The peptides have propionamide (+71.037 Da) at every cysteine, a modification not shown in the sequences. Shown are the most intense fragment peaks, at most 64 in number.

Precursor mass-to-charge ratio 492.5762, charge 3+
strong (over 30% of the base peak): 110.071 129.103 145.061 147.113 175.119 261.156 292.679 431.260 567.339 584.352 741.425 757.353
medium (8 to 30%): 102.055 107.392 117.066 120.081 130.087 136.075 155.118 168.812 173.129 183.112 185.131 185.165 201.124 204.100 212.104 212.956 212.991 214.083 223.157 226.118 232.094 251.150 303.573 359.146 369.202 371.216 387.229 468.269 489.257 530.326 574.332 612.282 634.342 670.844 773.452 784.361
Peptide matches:
1. SGSLENM(+15.99)PNVGINK: 99%
Mods: oxidation on M7 | Molecular formula: C60H102N18O23S | Theoretical neutral mass: 1474.7086 Da | Share of listed intensity explained: 36% | Backbone bonds with an ion: 7 of 13 | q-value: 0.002 | Protein: Biliverdin reductase A (BLVRA, A0AAA9T1Q1) | Position in protein: 259-272 | Protein's organism: Bos taurus | Stretches of unproven order: S1-G2, L4-M7, P8-N9, G11-I12
Labelled peaks: [(741.425, "y7"), (129.103, "y1-18"), (145.061, "b2"), (431.260, "y4"), (261.156, "y2"), (147.113, "y1"), (232.094, "b3"), (530.326, "y5"), (102.055, "Imm-E"), (117.066, "a2"), (130.087, "y1-17"), (371.216, "y7^2"), (204.100, "a3"), (214.083, "b3-18")]

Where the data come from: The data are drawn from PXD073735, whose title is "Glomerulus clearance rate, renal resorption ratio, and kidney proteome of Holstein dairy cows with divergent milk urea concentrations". Species of origin: Bos taurus. Recorded for this sample: strain: German Holstein; material: kidney cortex and medulla; medium: total mixed ration, 15% crude protein. The protease used was trypsin. Note that the instrument was Q Exactive HF.